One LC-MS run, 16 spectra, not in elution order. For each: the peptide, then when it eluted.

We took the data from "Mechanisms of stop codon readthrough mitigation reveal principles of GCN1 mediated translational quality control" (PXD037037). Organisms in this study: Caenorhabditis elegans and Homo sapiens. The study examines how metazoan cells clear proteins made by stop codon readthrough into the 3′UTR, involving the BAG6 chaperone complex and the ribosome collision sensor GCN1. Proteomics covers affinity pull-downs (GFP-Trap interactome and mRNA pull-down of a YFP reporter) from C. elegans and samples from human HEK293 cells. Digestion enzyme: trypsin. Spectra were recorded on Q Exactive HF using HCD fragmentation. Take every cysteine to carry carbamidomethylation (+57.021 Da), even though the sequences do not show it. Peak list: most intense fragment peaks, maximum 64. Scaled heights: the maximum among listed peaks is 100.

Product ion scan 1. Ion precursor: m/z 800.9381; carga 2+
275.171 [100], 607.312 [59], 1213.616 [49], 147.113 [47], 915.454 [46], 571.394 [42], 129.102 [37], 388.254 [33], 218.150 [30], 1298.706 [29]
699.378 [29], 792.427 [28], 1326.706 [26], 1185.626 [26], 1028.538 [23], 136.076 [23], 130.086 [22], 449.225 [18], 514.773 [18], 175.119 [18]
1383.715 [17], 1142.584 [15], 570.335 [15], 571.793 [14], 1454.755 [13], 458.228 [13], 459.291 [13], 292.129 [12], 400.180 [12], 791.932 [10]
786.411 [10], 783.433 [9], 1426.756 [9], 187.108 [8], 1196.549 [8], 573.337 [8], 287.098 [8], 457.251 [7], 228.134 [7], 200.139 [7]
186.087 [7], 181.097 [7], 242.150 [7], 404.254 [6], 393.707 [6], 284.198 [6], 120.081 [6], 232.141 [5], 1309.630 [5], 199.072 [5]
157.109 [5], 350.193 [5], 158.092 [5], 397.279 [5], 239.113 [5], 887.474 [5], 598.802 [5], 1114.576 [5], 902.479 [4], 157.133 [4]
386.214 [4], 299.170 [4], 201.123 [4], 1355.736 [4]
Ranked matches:
  RASAALESELNAIGAK (confidence 0.99)
Interpreted peaks:
129.102,y1-H2O
130.086,y1-NH3
147.113,y1
158.092,internal NA-CO
186.087,internal NA
200.139,y2-H2O
201.123,y2-NH3
218.150,y2
228.134,internal LN
242.150,internal AIG
275.171,y3
299.170,internal LNA
386.214,b4
388.254,y4
393.707,b8^2
449.225,b9-H2O^2
457.251,b5
458.228,b9^2
459.291,y5
514.773,b10^2
570.335,b6
571.793,b11^2
573.337,y6
598.802,b12-NH3^2
607.312,b12^2
699.378,b7
786.411,b8
791.932,parent-H2O^2
792.427,parent-NH3^2
915.454,b9
1028.538,b10
1142.584,b11
1185.626,a12
1213.616,b12
1298.706,a13
1326.706,b13
1383.715,b14
1426.756,y15-H2O
1454.755,b15
RT (min): 91.8

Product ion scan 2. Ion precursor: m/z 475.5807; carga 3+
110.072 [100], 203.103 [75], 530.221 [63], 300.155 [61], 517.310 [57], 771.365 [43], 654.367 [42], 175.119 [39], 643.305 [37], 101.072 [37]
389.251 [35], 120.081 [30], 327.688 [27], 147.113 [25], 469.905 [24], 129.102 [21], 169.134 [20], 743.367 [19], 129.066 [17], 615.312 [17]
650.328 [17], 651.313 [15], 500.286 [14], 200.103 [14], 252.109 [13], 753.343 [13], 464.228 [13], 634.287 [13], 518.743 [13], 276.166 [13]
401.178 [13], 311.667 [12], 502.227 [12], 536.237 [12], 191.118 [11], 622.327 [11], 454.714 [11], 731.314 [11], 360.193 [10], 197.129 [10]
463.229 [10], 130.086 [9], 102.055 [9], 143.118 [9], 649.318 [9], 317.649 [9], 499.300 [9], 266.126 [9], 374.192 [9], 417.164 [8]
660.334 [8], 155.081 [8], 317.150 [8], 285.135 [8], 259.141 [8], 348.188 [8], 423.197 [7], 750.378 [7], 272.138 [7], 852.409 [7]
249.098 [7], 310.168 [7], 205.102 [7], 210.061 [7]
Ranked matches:
  RDEELQHQLTR (confidence 0.99)
Interpreted peaks:
101.072,immonium Q
102.055,immonium E
110.072,immonium H
175.119,y1
259.141,y2-NH3
266.126,internal QH
272.138,b2
276.166,y2
327.688,y5^2
389.251,y3
401.178,b3
454.714,b7^2
469.905,parent-NH3^3
499.300,y4-H2O
500.286,y4-NH3
502.227,a4
517.310,y4
518.743,b8^2
530.221,b4
615.312,a5
643.305,b5
654.367,y5
743.367,a6
771.365,b6
RT (min): 28.9

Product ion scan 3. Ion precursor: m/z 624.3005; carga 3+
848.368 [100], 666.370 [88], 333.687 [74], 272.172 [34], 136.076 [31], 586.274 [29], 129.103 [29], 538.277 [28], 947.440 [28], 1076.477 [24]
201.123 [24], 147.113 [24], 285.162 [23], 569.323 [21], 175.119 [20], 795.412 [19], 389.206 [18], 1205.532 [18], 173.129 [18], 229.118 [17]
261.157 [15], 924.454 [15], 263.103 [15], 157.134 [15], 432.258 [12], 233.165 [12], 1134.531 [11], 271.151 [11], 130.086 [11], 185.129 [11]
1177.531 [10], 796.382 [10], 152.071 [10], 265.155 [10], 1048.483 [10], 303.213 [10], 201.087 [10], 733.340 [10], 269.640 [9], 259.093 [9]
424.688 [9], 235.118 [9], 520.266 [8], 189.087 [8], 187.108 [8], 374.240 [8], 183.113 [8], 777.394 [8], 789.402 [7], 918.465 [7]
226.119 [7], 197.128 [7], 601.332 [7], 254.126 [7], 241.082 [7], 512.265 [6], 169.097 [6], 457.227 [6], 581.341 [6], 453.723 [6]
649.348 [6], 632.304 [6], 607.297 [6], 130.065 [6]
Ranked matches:
  NRWEFDVEEPHERK (confidence 0.99)
Interpreted peaks:
129.103,y1-H2O
130.086,y1-NH3
147.113,y1
229.118,b3^2
235.118,internal PH
241.082,internal EE-H2O
254.126,b2-NH3
259.093,internal EE
263.103,internal FD
271.151,b2
285.162,y4^2
303.213,y2
333.687,y5^2
389.206,y6-H2O^2
424.688,b6^2
432.258,y3
453.723,y7-H2O^2
457.227,b3
512.265,y8^2
520.266,internal PHER
586.274,b4
649.348,y5-NH3
666.370,y5
733.340,b5
777.394,y6-H2O
795.412,y6
848.368,b6
924.454,y7
947.440,b7
1048.483,a8
1076.477,b8
1177.531,a9
1205.532,b9
RT (min): 62.2

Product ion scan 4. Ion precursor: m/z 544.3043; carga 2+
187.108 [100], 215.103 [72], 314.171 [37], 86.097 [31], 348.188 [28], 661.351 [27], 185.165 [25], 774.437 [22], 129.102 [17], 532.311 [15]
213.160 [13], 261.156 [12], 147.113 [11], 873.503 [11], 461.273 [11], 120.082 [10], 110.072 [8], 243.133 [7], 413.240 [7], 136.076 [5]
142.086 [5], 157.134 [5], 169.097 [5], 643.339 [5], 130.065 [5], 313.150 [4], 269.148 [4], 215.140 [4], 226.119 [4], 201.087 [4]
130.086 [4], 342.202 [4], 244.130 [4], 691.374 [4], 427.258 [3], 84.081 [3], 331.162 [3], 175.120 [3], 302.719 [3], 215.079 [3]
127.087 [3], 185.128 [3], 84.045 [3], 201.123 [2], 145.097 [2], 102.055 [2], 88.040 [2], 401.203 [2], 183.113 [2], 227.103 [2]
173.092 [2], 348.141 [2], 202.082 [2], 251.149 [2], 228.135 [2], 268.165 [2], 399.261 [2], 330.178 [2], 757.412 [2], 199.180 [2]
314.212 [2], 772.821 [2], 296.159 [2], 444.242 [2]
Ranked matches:
  DVVIEAISNK (confidence 0.99)
Interpreted peaks:
84.045,immonium E-H2O
84.081,immonium K-NH3
86.097,immonium L/I
88.040,a1
102.055,immonium E
129.102,y1-H2O
130.086,y1-NH3
147.113,y1
157.134,internal AI-CO
173.092,internal EA-CO
183.113,internal IS-H2O
185.128,internal AI
185.165,internal VI-CO
187.108,a2
201.087,internal EA
201.123,internal IS
202.082,internal SN
213.160,internal VI
215.103,b2
215.140,internal IE-CO
243.133,internal IE
244.130,y2-NH3
261.156,y2
296.159,b3-H2O
314.171,b3
330.178,y3-H2O
331.162,y3-NH3
342.202,internal VIE
348.188,y3
399.261,a4
401.203,internal EAIS
413.240,internal VIEA
427.258,b4
444.242,y4-NH3
461.273,y4
532.311,y5
643.339,y6-H2O
661.351,y6
757.412,y7-NH3
774.437,y7
873.503,y8
RT (min): 84.4

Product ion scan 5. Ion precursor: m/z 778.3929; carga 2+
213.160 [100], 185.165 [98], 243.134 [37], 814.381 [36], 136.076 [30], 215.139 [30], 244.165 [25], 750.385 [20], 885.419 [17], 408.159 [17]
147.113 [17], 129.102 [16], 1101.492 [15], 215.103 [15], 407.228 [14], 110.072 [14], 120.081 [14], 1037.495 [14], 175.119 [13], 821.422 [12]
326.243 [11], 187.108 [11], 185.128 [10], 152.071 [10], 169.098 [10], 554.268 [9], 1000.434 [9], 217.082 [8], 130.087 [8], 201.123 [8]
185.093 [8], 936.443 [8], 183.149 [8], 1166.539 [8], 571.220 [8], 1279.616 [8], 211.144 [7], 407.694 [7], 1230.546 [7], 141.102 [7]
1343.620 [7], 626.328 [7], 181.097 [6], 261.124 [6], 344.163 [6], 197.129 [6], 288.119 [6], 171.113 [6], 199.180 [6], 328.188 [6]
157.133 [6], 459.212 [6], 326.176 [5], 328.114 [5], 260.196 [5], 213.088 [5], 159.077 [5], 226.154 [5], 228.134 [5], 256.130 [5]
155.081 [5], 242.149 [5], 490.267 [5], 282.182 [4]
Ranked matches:
  LVLETDAPYM[+15.9949]YPK (confidence 0.99)
Interpreted peaks:
129.102,y1-H2O
130.087,y1-NH3
136.076,immonium Y
141.102,internal AP-CO
147.113,y1
169.098,internal AP
185.165,a2
213.160,b2
215.139,internal LE-CO
217.082,internal TD
226.154,y2-H2O
243.134,internal LE
244.165,y2
261.124,internal PY
288.119,internal TDA
326.243,b3
407.228,y3
407.694,y6^2
408.159,internal PYM[+15.9949]
459.212,internal LETD
490.267,y4-CH4SO
554.268,y4
571.220,internal PYM[+15.9949]Y
750.385,y6-CH4SO
814.381,y6
821.422,y7-CH4SO
885.419,y7
936.443,y8-CH4SO
1037.495,y9-CH4SO
1101.492,y9
1166.539,y10-CH4SO
1230.546,y10
1279.616,y11-CH4SO
1343.620,y11
RT (min): 102.9

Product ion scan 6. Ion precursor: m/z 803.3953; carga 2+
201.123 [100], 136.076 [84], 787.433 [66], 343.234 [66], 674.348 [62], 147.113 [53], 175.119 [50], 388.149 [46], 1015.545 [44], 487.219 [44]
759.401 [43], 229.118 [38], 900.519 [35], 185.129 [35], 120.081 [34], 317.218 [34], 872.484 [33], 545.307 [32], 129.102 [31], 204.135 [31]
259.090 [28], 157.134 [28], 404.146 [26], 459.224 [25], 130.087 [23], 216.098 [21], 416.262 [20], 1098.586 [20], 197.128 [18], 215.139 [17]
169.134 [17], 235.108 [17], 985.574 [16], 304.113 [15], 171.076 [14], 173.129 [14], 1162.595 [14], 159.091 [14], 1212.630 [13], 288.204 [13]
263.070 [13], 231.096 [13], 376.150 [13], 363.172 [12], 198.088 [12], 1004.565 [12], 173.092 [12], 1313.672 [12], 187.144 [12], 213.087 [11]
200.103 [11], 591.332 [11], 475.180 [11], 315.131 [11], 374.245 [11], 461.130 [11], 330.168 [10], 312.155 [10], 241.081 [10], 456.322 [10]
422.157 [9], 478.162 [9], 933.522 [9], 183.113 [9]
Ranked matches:
  DITNM[+15.9949]DLLEEQIR (confidence 0.99)
Interpreted peaks:
175.119,y1
201.123,a2
229.118,b2
288.204,y2
312.155,b3-H2O
330.168,b3
416.262,y3
478.162,internal TNM[+15.9949]D
545.307,y4
674.348,y5
787.433,y6
900.519,y7
1015.545,y8
1098.586,y9-CH4SO
1212.630,y10-CH4SO
1313.672,y11-CH4SO
Apparently also in the isolation window: EEYAQLIGQAENIK/2 at m/z 803.41, with y1 147.113, b3 422.157, y7 759.401, y8 872.484, y9 985.574
RT (min): 114.8

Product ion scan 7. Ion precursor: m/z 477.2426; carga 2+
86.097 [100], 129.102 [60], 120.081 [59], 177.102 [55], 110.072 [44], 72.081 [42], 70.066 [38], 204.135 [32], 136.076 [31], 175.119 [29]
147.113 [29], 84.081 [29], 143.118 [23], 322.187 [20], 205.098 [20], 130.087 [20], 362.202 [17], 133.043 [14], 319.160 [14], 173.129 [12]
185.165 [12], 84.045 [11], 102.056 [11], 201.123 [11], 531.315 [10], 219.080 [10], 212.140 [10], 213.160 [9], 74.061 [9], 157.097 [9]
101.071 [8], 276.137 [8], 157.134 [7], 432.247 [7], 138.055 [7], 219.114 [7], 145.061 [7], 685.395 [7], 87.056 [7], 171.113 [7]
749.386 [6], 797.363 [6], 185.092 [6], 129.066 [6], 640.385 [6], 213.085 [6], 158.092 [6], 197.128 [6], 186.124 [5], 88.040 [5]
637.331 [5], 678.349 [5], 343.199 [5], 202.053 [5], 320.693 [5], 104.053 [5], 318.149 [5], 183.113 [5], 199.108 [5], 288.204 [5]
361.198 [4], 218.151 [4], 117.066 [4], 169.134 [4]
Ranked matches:
  GFAM[+15.9949]VIDGK (confidence 0.99)
Interpreted peaks:
72.081,immonium V
84.081,immonium K-NH3
86.097,immonium L/I
88.040,immonium D
104.053,immonium M
120.081,immonium F
129.102,y1-H2O
130.087,y1-NH3
147.113,y1
177.102,a2
185.165,internal VI-CO
186.124,y2-H2O
204.135,y2
205.098,b2
213.160,internal VI
219.080,internal AM[+15.9949]
219.114,internal FA
276.137,b3
318.149,internal AM[+15.9949]V
319.160,y3
432.247,y4
531.315,y5
678.349,y6
749.386,y7
RT (min): 68.4

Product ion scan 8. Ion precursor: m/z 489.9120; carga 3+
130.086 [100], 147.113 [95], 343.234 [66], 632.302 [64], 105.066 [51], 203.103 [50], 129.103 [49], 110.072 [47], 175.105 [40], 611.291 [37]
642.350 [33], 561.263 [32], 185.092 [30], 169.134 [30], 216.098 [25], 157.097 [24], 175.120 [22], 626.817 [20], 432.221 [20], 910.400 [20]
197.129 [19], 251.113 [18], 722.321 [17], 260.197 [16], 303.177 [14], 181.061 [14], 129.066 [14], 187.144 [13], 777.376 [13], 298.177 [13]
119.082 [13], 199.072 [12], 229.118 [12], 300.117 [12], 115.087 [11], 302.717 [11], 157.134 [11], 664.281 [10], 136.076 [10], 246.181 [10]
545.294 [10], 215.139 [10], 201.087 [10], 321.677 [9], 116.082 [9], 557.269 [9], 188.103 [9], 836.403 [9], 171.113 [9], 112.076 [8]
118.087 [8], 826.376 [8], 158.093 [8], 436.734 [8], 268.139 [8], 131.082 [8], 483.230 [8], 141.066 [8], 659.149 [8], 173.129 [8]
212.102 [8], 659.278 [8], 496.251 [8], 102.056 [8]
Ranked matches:
  SQQRPNDPSDPVK (confidence 0.99)
Interpreted peaks:
129.103,y1-H2O
130.086,y1-NH3
147.113,y1
188.103,a2
199.072,b2-NH3
216.098,b2
246.181,y2
300.117,internal DPS
321.677,y6^2
343.234,y3
483.230,b4-NH3
545.294,y5
626.817,y11^2
642.350,y6
826.376,b7
RT (min): 22.2

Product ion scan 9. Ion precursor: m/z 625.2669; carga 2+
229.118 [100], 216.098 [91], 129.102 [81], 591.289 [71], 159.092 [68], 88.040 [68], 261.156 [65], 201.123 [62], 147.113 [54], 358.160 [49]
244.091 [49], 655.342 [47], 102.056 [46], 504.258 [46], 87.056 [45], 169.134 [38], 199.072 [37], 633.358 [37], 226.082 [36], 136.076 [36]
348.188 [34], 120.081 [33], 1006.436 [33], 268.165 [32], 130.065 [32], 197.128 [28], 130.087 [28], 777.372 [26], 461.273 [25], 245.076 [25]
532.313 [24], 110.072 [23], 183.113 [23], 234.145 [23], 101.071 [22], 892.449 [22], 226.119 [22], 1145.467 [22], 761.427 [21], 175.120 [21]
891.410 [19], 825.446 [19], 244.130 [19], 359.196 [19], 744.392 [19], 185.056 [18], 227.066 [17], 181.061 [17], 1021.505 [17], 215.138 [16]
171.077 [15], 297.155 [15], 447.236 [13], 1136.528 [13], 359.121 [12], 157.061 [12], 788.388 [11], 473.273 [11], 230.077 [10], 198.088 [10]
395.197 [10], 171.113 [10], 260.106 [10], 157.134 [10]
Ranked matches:
  NEDNWSGWNK (confidence 0.99)
Interpreted peaks:
87.056,a1
88.040,immonium D
102.056,immonium E
129.102,y1-H2O
130.087,y1-NH3
147.113,y1
159.092,immonium W
216.098,a2
226.082,b2-H2O
227.066,b2-NH3
244.091,b2
244.130,y2-NH3
261.156,y2
359.121,b3
447.236,y3
504.258,y4
591.289,y5
777.372,y6
891.410,y7
1006.436,y8
RT (min): 63.0

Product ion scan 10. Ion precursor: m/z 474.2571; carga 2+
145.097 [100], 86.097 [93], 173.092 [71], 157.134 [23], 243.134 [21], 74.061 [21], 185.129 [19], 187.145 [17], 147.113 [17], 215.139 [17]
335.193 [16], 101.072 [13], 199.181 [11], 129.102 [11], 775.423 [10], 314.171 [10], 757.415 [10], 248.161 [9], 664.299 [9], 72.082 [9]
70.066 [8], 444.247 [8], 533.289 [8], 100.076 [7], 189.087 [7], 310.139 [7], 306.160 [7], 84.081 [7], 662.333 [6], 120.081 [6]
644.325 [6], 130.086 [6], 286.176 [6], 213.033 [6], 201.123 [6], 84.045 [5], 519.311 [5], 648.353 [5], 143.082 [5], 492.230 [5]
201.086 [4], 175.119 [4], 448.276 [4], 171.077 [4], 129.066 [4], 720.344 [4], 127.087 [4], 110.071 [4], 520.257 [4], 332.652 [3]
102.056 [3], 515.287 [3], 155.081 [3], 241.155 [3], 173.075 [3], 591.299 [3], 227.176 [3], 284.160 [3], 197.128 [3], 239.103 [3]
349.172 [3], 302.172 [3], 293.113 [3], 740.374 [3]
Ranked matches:
  TALETAVDK (confidence 0.98)
Interpreted peaks:
72.082,immonium V
74.061,a1
84.045,immonium E-H2O
84.081,immonium K-NH3
86.097,immonium L/I
102.056,immonium E
129.102,y1-H2O
130.086,y1-NH3
145.097,a2
147.113,y1
155.081,b2-H2O
157.134,internal AL-CO
173.092,b2
185.129,internal AL
215.139,internal LE-CO
243.134,internal LE
286.176,b3
314.171,internal ALE
515.287,y5-H2O
533.289,y5
644.325,y6-H2O
662.333,y6
757.415,y7-H2O
775.423,y7
RT (min): 47.0

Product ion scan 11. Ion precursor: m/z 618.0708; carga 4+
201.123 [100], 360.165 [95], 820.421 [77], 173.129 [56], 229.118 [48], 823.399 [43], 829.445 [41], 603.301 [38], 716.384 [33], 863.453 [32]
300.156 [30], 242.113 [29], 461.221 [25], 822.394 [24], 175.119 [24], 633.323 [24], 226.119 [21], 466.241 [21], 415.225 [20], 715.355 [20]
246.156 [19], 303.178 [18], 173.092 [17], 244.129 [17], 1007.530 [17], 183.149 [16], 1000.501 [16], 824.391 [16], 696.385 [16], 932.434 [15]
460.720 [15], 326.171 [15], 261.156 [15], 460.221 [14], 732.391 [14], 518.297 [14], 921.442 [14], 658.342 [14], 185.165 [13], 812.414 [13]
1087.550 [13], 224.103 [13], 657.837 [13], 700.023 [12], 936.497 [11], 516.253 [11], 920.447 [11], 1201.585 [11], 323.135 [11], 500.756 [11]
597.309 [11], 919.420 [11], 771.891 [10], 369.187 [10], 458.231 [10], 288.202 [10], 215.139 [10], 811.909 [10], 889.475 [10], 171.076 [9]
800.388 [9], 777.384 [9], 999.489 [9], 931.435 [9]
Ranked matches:
  ATSLVDDKPIDLNSHFIHYGAR (confidence 0.99)
Interpreted peaks:
173.092,b2
175.119,y1
242.113,b3-H2O
246.156,y2
303.178,y3
326.171,internal PID
466.241,y4
500.756,y8^2
603.301,y5
657.837,y11^2
658.342,y11^2 isotope
715.355,y12^2
716.384,y6
771.891,y13^2
811.909,y14-NH3^2
812.414,b8-H2O
820.421,y14^2
863.453,y7
999.489,y17^2
1087.550,y9
1201.585,y10
RT (min): 107.3

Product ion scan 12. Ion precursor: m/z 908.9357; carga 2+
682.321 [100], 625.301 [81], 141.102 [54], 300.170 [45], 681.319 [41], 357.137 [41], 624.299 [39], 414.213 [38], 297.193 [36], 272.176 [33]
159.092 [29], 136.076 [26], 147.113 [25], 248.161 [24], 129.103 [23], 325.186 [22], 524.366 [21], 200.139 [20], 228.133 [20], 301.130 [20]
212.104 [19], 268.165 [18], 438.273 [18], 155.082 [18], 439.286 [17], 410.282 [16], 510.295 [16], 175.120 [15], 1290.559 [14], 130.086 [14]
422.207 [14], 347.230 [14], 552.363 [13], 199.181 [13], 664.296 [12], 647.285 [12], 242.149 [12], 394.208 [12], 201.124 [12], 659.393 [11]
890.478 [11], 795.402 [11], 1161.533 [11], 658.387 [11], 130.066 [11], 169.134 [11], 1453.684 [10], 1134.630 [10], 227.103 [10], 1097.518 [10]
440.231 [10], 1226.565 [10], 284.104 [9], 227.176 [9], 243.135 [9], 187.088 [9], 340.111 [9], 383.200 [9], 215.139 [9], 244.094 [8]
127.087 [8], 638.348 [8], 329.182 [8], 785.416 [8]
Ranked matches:
  IWNLENDM[+15.9949]FQYVTK (confidence 0.99)
Interpreted peaks:
129.103,y1-H2O
130.086,y1-NH3
136.076,immonium Y
147.113,y1
159.092,immonium W
248.161,y2
272.176,a2
300.170,b2
347.230,y3
414.213,b3
510.295,y4
638.348,y5
785.416,y6
1097.518,y9-CH4SO
1161.533,y9
1226.565,y10-CH4SO
1290.559,y10
RT (min): 132.2

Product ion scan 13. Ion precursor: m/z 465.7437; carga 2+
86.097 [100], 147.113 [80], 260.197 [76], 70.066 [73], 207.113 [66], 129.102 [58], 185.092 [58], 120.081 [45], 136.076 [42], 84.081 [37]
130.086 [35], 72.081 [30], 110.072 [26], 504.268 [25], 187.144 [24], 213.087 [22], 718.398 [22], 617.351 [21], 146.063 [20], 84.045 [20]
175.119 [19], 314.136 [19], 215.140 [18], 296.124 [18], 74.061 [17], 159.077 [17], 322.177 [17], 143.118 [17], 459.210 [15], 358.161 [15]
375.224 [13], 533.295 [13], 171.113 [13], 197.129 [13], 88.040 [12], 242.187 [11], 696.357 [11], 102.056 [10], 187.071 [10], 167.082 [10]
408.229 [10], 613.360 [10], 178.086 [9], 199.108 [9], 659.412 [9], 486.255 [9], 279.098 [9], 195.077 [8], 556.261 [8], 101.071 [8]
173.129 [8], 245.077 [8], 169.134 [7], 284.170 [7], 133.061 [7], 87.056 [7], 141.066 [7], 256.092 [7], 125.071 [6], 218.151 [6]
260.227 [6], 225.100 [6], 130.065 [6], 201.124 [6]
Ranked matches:
  DPTIEDIK (confidence 0.99)
Interpreted peaks:
70.066,immonium P
74.061,immonium T
84.045,immonium E-H2O
84.081,immonium K-NH3
86.097,immonium L/I
88.040,a1
102.056,immonium E
129.102,y1-H2O
130.086,y1-NH3
147.113,y1
171.113,internal PT-CO
185.092,a2
187.144,internal TI-CO
195.077,b2-H2O
197.129,internal TI-H2O
199.108,internal PT
213.087,b2
215.140,internal TI
242.187,y2-H2O
245.077,internal ED
260.197,y2
296.124,b3-H2O
314.136,b3
358.161,internal IED
375.224,y3
408.229,y7^2
459.210,internal TIED
486.255,y4-H2O
504.268,y4
556.261,b5
617.351,y5
718.398,y6
RT (min): 60.2

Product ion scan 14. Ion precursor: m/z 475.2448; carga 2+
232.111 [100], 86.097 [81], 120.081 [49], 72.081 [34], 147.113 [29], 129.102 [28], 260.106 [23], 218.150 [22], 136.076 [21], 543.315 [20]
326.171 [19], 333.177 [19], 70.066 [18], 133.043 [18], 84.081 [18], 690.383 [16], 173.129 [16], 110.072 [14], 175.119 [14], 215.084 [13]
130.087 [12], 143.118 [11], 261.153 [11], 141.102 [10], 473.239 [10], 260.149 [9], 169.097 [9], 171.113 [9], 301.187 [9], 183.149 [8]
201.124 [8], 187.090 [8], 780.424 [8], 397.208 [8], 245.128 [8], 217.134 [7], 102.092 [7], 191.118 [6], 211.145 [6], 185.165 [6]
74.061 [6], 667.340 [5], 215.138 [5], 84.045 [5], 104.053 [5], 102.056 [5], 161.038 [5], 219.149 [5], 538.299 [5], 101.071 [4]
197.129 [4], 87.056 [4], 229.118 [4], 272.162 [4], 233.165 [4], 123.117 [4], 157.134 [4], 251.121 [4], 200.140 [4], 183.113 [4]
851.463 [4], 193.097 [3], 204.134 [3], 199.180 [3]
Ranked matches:
  CVFPIDAK (confidence 0.99)
Interpreted peaks:
70.066,immonium P
72.081,immonium V
84.081,immonium K-NH3
86.097,immonium L/I
120.081,immonium F
129.102,y1-H2O
130.087,y1-NH3
133.043,a1
147.113,y1
183.149,internal PI-CO
200.140,y2-H2O
201.124,y2-NH3
211.145,internal PI
217.134,internal FP-CO
218.150,y2
229.118,internal ID
232.111,a2
245.128,internal FP
260.106,b2
272.162,y5^2
326.171,internal PID
333.177,y3
397.208,internal PIDA
473.239,internal FPID
543.315,y5
690.383,y6
RT (min): 84.2

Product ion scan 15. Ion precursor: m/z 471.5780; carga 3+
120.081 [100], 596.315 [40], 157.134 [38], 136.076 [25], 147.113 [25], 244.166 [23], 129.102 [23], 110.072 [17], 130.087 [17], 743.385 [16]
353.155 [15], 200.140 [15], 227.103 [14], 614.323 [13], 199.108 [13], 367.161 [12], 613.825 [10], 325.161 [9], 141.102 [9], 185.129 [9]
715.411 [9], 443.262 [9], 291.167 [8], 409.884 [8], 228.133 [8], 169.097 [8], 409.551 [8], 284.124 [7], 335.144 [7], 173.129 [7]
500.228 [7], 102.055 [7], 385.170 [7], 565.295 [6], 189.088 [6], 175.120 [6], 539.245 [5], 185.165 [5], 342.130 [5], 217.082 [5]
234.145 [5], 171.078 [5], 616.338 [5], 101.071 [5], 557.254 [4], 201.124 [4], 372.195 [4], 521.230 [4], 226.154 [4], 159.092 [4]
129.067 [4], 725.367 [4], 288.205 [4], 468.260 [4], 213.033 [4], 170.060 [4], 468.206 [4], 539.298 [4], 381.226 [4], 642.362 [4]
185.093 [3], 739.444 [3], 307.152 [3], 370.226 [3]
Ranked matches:
  APEGTTLFGASHPK (confidence 0.99)
Interpreted peaks:
101.071,internal GA-CO
102.055,immonium E
110.072,immonium H
120.081,immonium F
129.067,internal GA
129.102,y1-H2O
130.087,y1-NH3
141.102,a2
147.113,y1
169.097,b2
199.108,internal PE-CO
226.154,y2-H2O
227.103,internal PE
244.166,y2
284.124,internal PEG
353.155,internal GASH
372.195,y7^2
381.226,y3
385.170,internal PEGT
468.260,y4
539.245,b6-H2O
539.298,y5
557.254,b6
596.315,y6
725.367,y7-H2O
743.385,y7
RT (min): 56.8

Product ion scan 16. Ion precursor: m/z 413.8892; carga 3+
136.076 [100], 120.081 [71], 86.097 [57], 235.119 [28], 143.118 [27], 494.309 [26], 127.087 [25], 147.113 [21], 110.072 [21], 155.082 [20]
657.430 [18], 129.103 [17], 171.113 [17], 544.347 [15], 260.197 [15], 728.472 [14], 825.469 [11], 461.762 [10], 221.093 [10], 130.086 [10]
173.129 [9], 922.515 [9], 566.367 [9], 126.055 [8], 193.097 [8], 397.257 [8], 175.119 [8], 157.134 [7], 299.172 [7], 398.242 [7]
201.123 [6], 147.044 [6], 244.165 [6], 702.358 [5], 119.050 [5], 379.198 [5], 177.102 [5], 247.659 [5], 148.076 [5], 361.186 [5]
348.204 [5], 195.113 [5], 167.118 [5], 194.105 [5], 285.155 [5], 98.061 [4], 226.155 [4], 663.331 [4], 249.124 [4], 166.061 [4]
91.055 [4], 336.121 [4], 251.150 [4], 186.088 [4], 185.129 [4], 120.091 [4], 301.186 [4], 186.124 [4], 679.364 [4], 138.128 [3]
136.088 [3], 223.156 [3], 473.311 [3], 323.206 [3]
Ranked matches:
  YGPPPSFPHIK (confidence 0.99)
Interpreted peaks:
86.097,immonium L/I
110.072,immonium H
120.081,immonium F
127.087,internal GP-CO
129.103,y1-H2O
130.086,y1-NH3
136.076,immonium Y
147.113,y1
155.082,internal GP
167.118,internal PP-CO
193.097,a2
195.113,internal PP
221.093,b2
223.156,internal HI-CO
235.119,internal PH
247.659,y4^2
251.150,internal HI
260.197,y2
348.204,internal PHI
379.198,internal PPPS
397.257,y3
461.762,y8^2
494.309,y4
663.331,internal PPSFPH
825.469,y7
922.515,y8
RT (min): 82.0